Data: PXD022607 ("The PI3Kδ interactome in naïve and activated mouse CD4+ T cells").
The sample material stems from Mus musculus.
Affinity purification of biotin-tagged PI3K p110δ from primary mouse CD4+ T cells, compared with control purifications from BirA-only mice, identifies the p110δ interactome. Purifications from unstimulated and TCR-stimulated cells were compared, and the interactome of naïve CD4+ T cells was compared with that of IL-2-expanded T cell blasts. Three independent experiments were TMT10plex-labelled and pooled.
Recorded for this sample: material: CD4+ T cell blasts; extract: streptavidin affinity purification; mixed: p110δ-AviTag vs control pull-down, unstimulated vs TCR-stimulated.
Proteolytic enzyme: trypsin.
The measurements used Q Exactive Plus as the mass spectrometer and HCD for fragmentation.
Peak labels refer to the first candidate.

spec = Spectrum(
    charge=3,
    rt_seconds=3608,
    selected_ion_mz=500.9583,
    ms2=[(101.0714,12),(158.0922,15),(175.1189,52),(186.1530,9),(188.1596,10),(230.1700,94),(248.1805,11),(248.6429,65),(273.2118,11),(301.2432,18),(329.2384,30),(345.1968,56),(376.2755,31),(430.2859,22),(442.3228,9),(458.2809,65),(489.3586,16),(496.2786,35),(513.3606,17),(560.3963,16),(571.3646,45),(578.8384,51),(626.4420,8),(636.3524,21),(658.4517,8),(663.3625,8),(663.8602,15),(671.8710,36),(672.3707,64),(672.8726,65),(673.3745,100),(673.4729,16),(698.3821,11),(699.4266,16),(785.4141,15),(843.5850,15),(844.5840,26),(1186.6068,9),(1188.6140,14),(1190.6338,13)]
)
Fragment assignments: none
Possible peptides: no confident match
Observed mass: 1499.853 Da